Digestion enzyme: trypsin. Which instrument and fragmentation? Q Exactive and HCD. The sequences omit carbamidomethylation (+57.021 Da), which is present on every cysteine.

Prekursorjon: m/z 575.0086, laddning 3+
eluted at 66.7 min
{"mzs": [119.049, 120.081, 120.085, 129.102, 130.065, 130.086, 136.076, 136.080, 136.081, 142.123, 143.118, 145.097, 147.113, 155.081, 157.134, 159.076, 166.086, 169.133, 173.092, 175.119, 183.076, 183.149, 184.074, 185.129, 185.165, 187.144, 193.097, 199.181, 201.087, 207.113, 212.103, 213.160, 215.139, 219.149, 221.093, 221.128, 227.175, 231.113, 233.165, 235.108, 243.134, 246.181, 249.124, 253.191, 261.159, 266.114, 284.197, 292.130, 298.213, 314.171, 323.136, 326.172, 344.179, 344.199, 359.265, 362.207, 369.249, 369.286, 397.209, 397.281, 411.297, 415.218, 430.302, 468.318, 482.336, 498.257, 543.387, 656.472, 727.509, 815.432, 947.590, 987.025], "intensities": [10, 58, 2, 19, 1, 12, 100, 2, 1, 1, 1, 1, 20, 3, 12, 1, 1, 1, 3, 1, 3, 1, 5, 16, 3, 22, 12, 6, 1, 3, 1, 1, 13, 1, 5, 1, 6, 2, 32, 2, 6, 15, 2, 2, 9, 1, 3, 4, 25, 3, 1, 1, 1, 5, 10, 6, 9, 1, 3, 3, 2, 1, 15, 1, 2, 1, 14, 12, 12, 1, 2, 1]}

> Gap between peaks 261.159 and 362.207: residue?
Here the gap is 101.048, a match for threonine (T) with its residue mass of 101.048.

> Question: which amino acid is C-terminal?
K (lysine).

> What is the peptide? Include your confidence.
LFTLEATGYALLALVK [0.99]

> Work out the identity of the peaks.
120.081 → F immonium
129.102 → y1-H2O
130.086 → y1-NH3
136.076 → Y immonium
145.097 → AT-CO internal
147.113 → y1
155.081 → AT-H2O internal
157.134 → AL-CO internal
159.076 → TG internal
173.092 → AT internal
183.076 → EA-H2O internal
185.129 → AL internal
185.165 → LV-CO internal
187.144 → TL-CO internal
193.097 → GY-CO internal
199.181 → LL-CO internal
201.087 → EA internal
207.113 → YA-CO internal
213.160 → LV internal
215.139 → TL internal
221.093 → GY internal
221.128 → FT-CO internal
227.175 → LL internal
231.113 → FT-H2O internal
233.165 → a2
235.108 → YA internal
243.134 → LE internal
246.181 → y2
249.124 → FT internal
261.159 → b2
284.197 → ALV internal
292.130 → GYA internal
298.213 → ALL internal
314.171 → LEA internal
326.172 → TLE-H2O internal
344.179 → TLE internal
344.199 → b3-H2O
359.265 → y3
362.207 → b3
369.249 → ALLA internal
397.281 → LALV internal
411.297 → LLAL internal
415.218 → TLEA internal
430.302 → y4
543.387 → y5
656.472 → y6
727.509 → y7
815.432 → b8-H2O
947.590 → y9

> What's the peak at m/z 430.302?
For m/z 430.302, the assignment is y4: the last 4 residues (ALVK), charge 1+.